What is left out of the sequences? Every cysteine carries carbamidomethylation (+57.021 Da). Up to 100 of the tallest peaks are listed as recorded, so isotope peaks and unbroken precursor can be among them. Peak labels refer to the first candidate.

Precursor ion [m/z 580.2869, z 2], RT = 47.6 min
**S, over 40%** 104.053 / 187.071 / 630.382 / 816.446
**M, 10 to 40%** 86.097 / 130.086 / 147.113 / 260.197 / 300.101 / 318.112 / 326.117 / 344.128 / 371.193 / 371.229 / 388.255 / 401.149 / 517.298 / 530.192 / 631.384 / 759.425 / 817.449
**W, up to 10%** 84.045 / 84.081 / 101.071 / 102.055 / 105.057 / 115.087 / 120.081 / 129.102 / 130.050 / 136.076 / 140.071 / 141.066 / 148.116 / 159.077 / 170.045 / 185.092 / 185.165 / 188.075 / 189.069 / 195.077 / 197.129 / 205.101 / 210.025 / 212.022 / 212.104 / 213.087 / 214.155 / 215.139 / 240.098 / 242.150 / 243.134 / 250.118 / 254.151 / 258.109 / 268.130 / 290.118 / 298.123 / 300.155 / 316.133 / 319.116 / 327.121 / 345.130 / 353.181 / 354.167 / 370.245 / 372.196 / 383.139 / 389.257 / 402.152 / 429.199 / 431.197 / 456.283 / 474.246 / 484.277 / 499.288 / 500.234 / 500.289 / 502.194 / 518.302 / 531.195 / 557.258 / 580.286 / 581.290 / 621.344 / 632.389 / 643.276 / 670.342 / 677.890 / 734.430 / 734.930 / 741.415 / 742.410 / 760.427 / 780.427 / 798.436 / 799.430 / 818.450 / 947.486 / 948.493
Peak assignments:
  147.113 y(1)
  260.197 y(2)
  388.255 y(3)
  517.298 y(4)
  630.382 y(5)
  759.425 y(6)
  816.446 y(7)
  947.486 y(8)
  474.246 y(8)^2+
  213.087 b(2)
  344.128 b(3)
  401.149 b(4)
  530.192 b(5)
  643.276 b(6)
  129.102 y(1)-H2O
  130.086 y(1)-NH3
  370.245 y(3)-H2O
  371.229 y(3)-NH3
  499.288 y(4)-H2O
  741.415 y(6)-H2O
  798.436 y(7)-H2O
  195.077 b(2)-H2O
  326.117 b(3)-H2O
  383.139 b(4)-H2O
  84.045 a(1)
  185.092 a(2)
  316.133 a(3)
  502.194 a(5)
  580.286 prec^2+
  159.077 internal GE-CO
  187.071 internal GE
  189.069 internal MG
  214.155 internal QI-CO
  215.139 internal EL-CO
  240.098 internal EQ-H2O
  242.150 internal QI
  243.134 internal EL
  258.109 internal EQ
  290.118 internal TMG
  300.101 internal MGE-H2O
  300.155 internal GEL
  318.112 internal MGE
  353.181 internal LEQ-H2O
  371.193 internal LEQ
  429.199 internal GELE
  431.197 internal MGEL
  484.277 internal LEQI
  500.234 internal ELEQ
  84.081 immonium K-NH3
  86.097 immonium L/I
  101.071 immonium Q
  102.055 immonium E
  104.053 immonium M
  105.057 immonium M isotope
  148.116 y(1) isotope
  188.075 internal GE isotope
  319.116 internal MGE isotope
  327.121 b(3)-H2O isotope
  345.130 b(3) isotope
  372.196 internal LEQ isotope
  389.257 y(3) isotope
  402.152 b(4) isotope
  500.289 y(4)-H2O isotope
  518.302 y(4) isotope
  531.195 b(5) isotope
  631.384 y(5) isotope
  632.389 y(5) 2nd isotope
  760.427 y(6) isotope
  817.449 y(7) isotope
  818.450 y(7) 2nd isotope
  948.493 y(8) isotope
Top hit: [Gln->pyro-Glu]-QTMGELEQIK
Estimated probability: 99%
Lower-ranked matches: none in contention
Elemental formula: C49H82N12O18S
Calculated mass: 1158.5591 Da
Precursor mass error: +0.1 ppm
Backbone bonds with an ion: 8 of 9
From protein: Slr0848 protein (slr0848, Q55436)
Organism: Synechocystis sp.
Observed mass: 1158.559 Da
Order not shown by the fragments: Q1-T2

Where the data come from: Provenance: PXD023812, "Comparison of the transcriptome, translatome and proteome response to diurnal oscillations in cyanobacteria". Sample source (organism): Synechocystis sp. PCC 6803 substr. GT-I. The digest was prepared with trypsin. The instrument was Q Exactive HF, and the fragmentation method was HCD.